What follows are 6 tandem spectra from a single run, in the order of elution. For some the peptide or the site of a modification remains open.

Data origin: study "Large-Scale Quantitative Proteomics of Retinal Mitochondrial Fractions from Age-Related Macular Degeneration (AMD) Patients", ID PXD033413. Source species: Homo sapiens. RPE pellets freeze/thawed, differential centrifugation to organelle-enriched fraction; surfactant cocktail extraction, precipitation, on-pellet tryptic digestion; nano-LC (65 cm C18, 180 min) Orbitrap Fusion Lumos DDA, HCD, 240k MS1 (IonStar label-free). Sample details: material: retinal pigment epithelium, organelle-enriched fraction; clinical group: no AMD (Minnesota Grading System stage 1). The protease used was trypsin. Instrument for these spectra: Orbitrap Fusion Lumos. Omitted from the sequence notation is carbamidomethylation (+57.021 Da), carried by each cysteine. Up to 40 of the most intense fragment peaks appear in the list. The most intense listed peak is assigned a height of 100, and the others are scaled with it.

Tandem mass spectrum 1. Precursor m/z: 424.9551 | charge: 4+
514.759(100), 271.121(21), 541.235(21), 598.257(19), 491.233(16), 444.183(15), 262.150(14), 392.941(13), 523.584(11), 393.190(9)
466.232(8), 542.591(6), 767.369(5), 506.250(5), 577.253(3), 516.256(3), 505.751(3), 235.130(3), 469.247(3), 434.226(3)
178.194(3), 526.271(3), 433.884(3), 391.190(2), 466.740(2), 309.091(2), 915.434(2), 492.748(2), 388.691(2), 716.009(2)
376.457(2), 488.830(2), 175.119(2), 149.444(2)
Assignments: y1 175.119; y2 262.150; y3 391.190; y14++++ 392.941; b12+++ 393.190; y11+++ 433.884; internal GDRD 444.183; y8++ 466.232; y13+++ 491.233; y9-H2O++ 505.751; y9-NH3++ 506.250; y9++ 514.759; y14+++ 523.584; internal PGDRD 541.235; y15+++ 542.591; y5 577.253
Ranking:
  AGPGDRDPPTRGEESR | 99%
Mods: none | Precursor mass error: -0.7 ppm | Protein's organism: Homo sapiens | Order not fixed by the main ion series: G4-D5, R6-D7, P9-R11

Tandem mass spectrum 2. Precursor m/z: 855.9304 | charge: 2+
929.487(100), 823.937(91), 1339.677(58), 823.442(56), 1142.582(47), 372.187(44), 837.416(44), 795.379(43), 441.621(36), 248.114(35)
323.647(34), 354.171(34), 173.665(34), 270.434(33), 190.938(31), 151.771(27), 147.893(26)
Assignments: b3-H2O 354.171; b3 372.187; y8 929.487; y12 1339.677
Ranking:
  DKQPNAQPQYLHGSK | 60%
  other | 40%

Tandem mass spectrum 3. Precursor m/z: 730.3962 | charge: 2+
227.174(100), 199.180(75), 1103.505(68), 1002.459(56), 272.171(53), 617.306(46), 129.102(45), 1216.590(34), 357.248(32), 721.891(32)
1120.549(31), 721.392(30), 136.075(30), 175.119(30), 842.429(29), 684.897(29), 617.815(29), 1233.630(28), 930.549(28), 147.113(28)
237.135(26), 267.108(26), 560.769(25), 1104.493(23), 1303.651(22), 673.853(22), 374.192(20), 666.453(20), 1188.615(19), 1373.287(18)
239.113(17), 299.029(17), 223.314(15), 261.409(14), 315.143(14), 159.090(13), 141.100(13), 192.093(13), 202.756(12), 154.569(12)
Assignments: y1 175.119; a2 199.180; b2 227.174; y2 272.171; y9++ 560.769; y10++ 617.306; y11++ 673.853; prec-H2O++ 721.392; prec-NH3++ 721.891; y7-NH3 842.429; y8-NH3 1002.459; y9-NH3 1103.505; y9 1120.549; b10 1188.615; y10-NH3 1216.590; y10 1233.630
Ranking:
  LLLTCCSALRPR | 90%
Mods: only the fixed ones | Precursor mass error: -1.4 ppm | Protein's organism: Homo sapiens | Order not fixed by the main ion series: T4-R10

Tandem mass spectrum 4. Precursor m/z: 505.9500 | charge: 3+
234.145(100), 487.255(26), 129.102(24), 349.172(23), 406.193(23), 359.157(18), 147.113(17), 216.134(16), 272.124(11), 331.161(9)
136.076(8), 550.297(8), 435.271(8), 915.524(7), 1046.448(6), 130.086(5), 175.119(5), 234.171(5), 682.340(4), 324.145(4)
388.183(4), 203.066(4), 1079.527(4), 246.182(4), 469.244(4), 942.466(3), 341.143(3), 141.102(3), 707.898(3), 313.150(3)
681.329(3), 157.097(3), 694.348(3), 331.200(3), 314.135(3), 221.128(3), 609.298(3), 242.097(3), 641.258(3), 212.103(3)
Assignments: y1-H2O 129.102; y1-NH3 130.086; y1 147.113; y3-H2O++ 157.097; y2-H2O 216.134; y2 234.145; y3 331.200; y13++ 707.898; y8 915.524
Ranking:
  TGESILSLLRDPSK | 90%
Mods: none | Precursor mass error: -1.5 ppm | Protein's organism: Homo sapiens | Order not fixed by the main ion series: G2-L6, S7-D11

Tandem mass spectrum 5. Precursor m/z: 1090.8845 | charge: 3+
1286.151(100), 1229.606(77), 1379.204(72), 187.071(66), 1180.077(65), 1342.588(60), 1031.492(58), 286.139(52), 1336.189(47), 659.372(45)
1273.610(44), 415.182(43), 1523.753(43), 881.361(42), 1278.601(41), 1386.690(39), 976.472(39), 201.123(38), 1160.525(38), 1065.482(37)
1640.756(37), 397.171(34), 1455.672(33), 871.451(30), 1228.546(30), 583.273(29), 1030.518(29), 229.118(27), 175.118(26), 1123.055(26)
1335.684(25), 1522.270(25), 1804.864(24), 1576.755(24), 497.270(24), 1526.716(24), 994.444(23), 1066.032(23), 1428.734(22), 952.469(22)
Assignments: y1 175.118; internal GE 187.071; a2 201.123; b2 229.118; b3 286.139; b4-H2O 397.171; b4 415.182; b6-H2O 583.273; y5 659.372; y7 871.451; y16++ 952.469; y18++ 1030.518; y19++ 1066.032; y20++ 1123.055; y9 1160.525; y21++ 1180.077; y22++ 1229.606; y10 1273.610; y23++ 1286.151; y24++ 1335.684; y24++ isotope 1336.189; y25++ 1379.204; y11 1386.690; y26++ 1428.734; y12 1523.753; y15 1804.864
Ranking:
  EVGEVSVLVNNAGVVSGHHLLECPDELIER | 99%
Mods: only the fixed ones | Precursor mass error: -1.0 ppm | Protein's organism: Homo sapiens | Order not fixed by the main ion series: E1-V2, G13-V14, S16-H18, E22-C23, P24-D25, E26-E29
Looks chimeric with: MVPTINAINYALGNEM[+15.9949]VCR [z=2] - y7 881.361; y8 994.444; y9 1065.482; y10 1228.546; y11 1342.588; y12 1455.672; y13 1526.716; y14 1640.756

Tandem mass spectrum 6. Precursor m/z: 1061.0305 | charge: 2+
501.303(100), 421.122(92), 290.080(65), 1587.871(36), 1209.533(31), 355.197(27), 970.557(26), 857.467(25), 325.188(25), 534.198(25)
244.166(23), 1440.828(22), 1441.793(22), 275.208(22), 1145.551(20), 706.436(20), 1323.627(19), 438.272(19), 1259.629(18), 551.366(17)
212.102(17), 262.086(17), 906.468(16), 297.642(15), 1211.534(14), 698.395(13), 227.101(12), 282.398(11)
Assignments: internal PE 227.101; a2 262.086; y2 275.208; b2 290.080; internal PEK 355.197; b3 421.122; y4 501.303; y7 857.467; y8 970.557; y13 1587.871
Ranking:
  CEMLFEDLLLNEIPEKK | 90%
Mods: only the fixed ones | Precursor mass error: -3.3 ppm | Protein's organism: Homo sapiens | Order not fixed by the main ion series: C1-E2, F5-L9, N11-I13, P14-E15